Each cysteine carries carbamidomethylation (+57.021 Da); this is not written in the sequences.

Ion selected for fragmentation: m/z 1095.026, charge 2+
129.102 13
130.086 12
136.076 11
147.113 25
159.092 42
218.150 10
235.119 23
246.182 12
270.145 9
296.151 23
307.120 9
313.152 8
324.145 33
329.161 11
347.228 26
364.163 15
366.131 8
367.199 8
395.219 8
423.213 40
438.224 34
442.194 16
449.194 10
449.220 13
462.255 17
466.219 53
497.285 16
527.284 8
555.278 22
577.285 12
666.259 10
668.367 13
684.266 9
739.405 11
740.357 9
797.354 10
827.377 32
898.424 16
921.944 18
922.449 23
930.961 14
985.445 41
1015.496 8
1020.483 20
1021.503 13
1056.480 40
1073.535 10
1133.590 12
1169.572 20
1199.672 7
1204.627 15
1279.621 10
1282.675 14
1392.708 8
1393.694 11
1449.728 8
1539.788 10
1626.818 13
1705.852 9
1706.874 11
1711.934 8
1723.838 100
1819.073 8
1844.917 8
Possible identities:
1) [+43.0058]-VWHPSQELLASASYDDTVK (99%)
Modified residues: carbamylation on the N-terminus
Molecular formula: C97H145N25O33
Calculated mass: 2188.0437 Da
Intensity explained: 74%
Protein match: Probable cytosolic iron-sulfur protein assembly protein CIAO1 (CIAO1, O76071)
Neutral mass: 2188.037 Da
Assignments: y_1 at 147.113, y_2 at 246.182, y_3 at 347.228, y_4 at 462.255, y_5 at 577.285, y_6 at 740.357, y_7 at 827.377, y_8 at 898.424, y_9 at 985.445, y_10 at 1056.480, y_11 at 1169.572, y_12 at 1282.675, y_16 at 1723.838, y_17(2+) at 930.961, b_2 at 329.161, b_3 at 466.219, b_8 at 1020.483, b_9 at 1133.590, b_10 at 1204.627, b_13 at 1449.728, y_1-18 at 129.102, y_1-17 at 130.086, y_13-18 at 1393.694, y_16-18 at 1705.852, y_17-18(2+) at 921.944, y_17-17(2+) at 922.449, y_18-17(2+) at 1015.496, a_3 at 438.224, internal HP at 235.119, internal WH-28 at 296.151, internal PSQ at 313.152, internal WH at 324.145, internal SYD at 366.131, internal PSQE at 442.194, internal PSQEL at 555.278, internal PSQELL at 668.367, Imm-Y at 136.076, Imm-W at 159.092

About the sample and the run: The analysed material came from Homo sapiens. Recorded for this sample: clinical group: histologically normal; time: adult; material: monocytes; extract: basic reversed-phase peptide fractionation; method: basic reversed-phase fractionation, LTQ Orbitrap Elite; fraction: 14. Acquired with HCD fragmentation.